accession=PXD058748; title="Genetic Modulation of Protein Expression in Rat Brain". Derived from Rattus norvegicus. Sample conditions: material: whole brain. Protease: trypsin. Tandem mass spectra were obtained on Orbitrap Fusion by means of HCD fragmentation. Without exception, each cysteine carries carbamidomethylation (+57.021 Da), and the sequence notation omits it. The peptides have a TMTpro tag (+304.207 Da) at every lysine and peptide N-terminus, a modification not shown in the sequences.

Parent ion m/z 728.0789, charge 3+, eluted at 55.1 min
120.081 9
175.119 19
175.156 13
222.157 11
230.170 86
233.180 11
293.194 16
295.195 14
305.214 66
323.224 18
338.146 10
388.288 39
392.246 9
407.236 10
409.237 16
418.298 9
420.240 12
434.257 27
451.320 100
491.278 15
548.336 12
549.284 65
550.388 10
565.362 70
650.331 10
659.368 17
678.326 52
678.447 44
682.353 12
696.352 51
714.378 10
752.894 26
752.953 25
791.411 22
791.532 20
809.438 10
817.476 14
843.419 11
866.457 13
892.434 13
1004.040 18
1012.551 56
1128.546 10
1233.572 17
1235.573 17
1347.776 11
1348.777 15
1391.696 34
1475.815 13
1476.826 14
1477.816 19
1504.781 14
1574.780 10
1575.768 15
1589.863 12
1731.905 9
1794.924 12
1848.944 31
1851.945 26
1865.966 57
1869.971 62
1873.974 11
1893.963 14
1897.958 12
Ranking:
- EDEIRESVEIINK, almost certain
Modifications: only the fixed ones; Matched intensity: 45%; Organism: Rattus norvegicus; Measured neutral mass: 2181.215 Da
Peak assignments:
y1 +K: 451.320
y2 +N: 565.362
y3 +I: 678.447
y4 +I: 791.532
y10^2: 752.953
y11^2 +E: 817.476
b1 +E: 434.257
b2 +D: 549.284
b3 +E: 678.326
b4 +I: 791.411
b9: 1391.696
b9^2: 696.352
b10 +I: 1504.781
b10^2: 752.894
b11^2 +I: 809.438
b12 +N: 1731.905
b12^2: 866.457
y2-NH3: 548.336
a3: 650.331
whole tag: 305.214